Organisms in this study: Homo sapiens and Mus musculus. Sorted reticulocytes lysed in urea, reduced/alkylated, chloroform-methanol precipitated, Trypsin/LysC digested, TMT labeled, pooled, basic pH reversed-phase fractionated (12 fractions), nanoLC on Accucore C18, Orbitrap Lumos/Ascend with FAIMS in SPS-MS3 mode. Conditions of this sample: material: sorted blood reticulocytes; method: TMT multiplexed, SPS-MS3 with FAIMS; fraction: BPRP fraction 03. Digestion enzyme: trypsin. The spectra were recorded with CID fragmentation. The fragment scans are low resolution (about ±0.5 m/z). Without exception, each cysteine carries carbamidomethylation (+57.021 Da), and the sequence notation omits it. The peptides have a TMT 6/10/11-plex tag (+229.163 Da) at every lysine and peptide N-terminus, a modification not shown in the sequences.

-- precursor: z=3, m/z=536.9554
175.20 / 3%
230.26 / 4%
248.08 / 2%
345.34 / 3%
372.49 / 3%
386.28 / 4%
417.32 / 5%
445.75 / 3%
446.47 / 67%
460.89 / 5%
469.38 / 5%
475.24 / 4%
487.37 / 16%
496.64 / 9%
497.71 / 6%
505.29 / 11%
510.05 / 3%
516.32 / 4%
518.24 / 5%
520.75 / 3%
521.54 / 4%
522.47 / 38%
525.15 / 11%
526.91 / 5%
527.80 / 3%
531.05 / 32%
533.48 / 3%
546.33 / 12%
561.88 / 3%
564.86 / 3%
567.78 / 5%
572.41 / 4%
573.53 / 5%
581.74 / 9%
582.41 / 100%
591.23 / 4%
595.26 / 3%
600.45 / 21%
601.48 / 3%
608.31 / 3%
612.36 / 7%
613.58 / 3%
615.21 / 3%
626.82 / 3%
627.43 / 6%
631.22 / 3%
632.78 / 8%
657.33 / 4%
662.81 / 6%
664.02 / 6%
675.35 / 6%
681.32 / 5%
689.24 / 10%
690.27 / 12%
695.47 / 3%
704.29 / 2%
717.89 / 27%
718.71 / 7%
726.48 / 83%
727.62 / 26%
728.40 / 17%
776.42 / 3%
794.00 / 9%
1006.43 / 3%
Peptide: no peptide assigned
Precursor neutral mass: 1607.844 Da